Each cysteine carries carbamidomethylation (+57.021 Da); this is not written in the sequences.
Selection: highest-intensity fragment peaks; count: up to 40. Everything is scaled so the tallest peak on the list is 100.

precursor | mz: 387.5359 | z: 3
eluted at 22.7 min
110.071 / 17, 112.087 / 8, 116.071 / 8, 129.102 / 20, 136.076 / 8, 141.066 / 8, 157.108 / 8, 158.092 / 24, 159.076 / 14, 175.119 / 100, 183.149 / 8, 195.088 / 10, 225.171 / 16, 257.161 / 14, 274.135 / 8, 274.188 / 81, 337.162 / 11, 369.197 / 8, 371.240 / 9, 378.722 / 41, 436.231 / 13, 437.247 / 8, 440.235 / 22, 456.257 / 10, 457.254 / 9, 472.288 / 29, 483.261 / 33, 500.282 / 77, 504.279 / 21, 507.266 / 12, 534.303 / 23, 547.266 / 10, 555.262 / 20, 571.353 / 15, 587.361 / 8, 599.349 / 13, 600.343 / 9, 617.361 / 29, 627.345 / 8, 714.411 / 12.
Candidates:
1. GHAAVAVDAGHR [0.99]
Elemental formula: C48H77N19O15
Precursor mass error: +1.0 ppm
Intensity explained: 32%
Bonds covered: 8 of 11
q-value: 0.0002
Measured neutral mass: 1159.586 Da
Ions assigned:
110.071  immonium H
112.087  immonium R-NH3
157.108  y1-H2O
158.092  y1-NH3
175.119  y1
195.088  b2
337.162  b4
369.197  y3
436.231  b5
440.235  y4
507.266  b6
555.262  y5

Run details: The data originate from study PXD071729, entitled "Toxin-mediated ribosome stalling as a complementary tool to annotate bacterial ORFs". Source species: Mycobacterium tuberculosis H37Rv. Proteins were digested with trypsin. Acquired on Orbitrap Eclipse.